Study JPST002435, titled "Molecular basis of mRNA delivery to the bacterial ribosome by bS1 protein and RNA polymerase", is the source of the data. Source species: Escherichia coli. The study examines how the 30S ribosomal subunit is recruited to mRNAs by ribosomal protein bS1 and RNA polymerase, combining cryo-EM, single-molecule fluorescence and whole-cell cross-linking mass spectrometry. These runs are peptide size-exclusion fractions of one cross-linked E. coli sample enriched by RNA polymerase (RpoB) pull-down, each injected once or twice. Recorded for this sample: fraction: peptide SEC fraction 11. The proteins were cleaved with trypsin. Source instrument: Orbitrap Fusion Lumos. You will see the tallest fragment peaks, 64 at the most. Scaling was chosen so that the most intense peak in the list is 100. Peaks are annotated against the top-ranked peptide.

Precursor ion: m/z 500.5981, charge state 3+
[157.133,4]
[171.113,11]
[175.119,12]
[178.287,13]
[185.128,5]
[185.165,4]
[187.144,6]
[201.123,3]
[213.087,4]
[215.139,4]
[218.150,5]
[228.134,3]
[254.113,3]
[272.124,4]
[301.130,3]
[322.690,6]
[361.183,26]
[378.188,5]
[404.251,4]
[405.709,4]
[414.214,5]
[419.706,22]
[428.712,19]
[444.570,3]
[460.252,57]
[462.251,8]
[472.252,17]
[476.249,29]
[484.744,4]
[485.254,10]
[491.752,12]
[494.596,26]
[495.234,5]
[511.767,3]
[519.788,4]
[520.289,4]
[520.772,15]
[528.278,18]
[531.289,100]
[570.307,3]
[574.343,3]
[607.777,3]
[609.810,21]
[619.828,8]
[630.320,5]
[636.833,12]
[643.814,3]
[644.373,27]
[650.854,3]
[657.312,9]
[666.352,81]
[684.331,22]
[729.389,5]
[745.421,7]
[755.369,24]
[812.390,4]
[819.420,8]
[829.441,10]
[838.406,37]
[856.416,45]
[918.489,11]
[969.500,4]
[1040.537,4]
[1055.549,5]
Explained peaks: y_1+ +R at 175.119, y_3+ +AD at 361.183, y_4+ +V at 460.252, y_5+ +A at 531.289, y_6+ +L at 644.373, y_6++ at 322.690, y_7+ +T at 745.421, b_4+ at 472.252, b_6+ +PD at 684.331, b_7+ +A at 755.369, b_7++ at 378.188, b_8+ +T at 856.416, b_8++ at 428.712, b_9+ +L at 969.500, b_9++ at 485.254, b_10+ +A at 1040.537, b_10++ at 520.772, b_11++ +V at 570.307, b_8-H2O+ at 838.406, b_8-H2O++ at 419.706, b_9-H2O++ at 476.249, b_10-H2O++ at 511.767, precursor-H2O+++ at 494.596, LA-CO internal at 157.133, AV internal at 171.113, LA internal at 185.128, TL-CO internal at 187.144, VT internal at 201.123, PD internal at 213.087, TL internal at 215.139
First choice: RDVTPDATLAVADR
Match confidence: 0.99
PTMs: none
Molecular formula: C62H106N20O23
Mass error: -1.0 ppm
Explained intensity: 65%
Cleavages seen: 8 of 13
From protein: Molybdopterin adenylyltransferase (mog, P0AF04)
Residues whose order the peaks leave open: R1-T4, P5-D6, A12-D13